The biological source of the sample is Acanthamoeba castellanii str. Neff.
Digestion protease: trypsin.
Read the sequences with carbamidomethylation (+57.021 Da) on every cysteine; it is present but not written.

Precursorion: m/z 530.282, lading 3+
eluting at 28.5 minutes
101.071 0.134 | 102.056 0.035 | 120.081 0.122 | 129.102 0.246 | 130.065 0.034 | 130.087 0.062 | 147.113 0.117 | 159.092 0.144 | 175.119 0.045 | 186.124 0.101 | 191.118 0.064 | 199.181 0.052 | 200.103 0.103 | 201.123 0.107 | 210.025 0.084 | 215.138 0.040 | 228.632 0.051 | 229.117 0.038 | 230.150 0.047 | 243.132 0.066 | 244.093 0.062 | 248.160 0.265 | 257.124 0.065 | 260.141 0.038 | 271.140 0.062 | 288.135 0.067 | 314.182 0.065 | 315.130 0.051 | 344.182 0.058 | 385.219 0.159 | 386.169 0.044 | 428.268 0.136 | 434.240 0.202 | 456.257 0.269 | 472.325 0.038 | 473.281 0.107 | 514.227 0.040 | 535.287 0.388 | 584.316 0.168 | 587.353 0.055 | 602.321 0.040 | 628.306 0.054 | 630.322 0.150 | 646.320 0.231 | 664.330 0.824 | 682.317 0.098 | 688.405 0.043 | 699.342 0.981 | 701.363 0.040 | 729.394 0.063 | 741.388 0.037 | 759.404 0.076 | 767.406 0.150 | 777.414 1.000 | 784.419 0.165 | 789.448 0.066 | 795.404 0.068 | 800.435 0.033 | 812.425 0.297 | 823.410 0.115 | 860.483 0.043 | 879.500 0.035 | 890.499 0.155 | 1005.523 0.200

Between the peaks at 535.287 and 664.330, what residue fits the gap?
A difference of 129.043 is observed; it matches glutamate (E), residue mass 129.043.

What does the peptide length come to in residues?
Peptide length = 15 residues.

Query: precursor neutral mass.
By the relation M = (m/z − 1.00728) × 3, M is 1587.824 Da.

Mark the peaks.
y1 +K	147.113
y2 +T	248.160
y3 +W	434.240
y4 +T	535.287
y5 +E	664.330
y6 +L	777.414
y7 +L	890.499
y8 +D	1005.523
b2 +GK	186.124
b4 +GA	314.182
b5 +A	385.219
b6 +A	456.257
b6(2+)	228.632
b7 +Q	584.316
b8 +D	699.342
b9 +L	812.425
y1-H2O	129.102
y1-NH3	130.087
y2-H2O	230.150
y5-H2O	646.320
y6-H2O	759.404
b8-NH3	682.317
b9-NH3	795.404
internal-AQ	200.103
internal-DL-CO	201.123
internal-LE-CO	215.138
internal-DL	229.117
internal-LE	243.132
internal-QD	244.093
internal-TW-CO	260.141
internal-AAQ	271.140
internal-TW	288.135
internal-AQD	315.130
internal-LET	344.182
internal-AAQD	386.169
immonium Q	101.071
immonium E	102.056
immonium W	159.092

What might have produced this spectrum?
GKGAAAQDLLETWTK, probability 99%